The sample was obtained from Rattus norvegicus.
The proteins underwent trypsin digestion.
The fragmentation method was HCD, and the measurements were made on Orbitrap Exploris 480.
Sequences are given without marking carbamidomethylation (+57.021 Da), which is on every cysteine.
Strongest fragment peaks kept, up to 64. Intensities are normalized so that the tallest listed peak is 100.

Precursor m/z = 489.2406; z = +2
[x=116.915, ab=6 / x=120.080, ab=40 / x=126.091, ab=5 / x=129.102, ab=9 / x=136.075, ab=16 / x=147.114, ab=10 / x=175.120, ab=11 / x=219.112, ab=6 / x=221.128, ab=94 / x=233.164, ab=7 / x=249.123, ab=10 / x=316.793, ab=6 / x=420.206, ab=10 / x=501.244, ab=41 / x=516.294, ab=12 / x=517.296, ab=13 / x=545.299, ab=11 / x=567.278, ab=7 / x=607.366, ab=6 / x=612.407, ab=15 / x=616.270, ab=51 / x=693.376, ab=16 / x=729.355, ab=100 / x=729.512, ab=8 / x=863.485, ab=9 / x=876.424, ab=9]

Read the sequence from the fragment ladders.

With a charge of 2+, the precursor at m/z 489.2406 amounts to 976.467 Da as a neutral molecule.

y-ion ladder, read starting at the C-terminus, from H2O plus a proton (19.018):
y1 175.120: +156.102 = R
y3 501.244: +326.124 = perhaps Y + Y
y4 616.270: +115.026 = D
y5 729.355: +113.085 = L/I
y6 876.424: +147.069 = F
From the final y ion to the full peptide (MH+): 101.05 = T

Combined: TFLD[326.124 Da]R. These steps give only the mass of each gap. I and L are not distinguished.

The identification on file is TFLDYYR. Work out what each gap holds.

326.124 Da is YY, whose residues add up to 326.127.
The peptide's calculated mass is 976.465 Da.

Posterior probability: 99%
Assignments:
mz,ion
120.080,immonium F
136.075,immonium Y
175.120,y1
221.128,a2
249.123,b2
501.244,y3
616.270,y4
729.355,y5
876.424,y6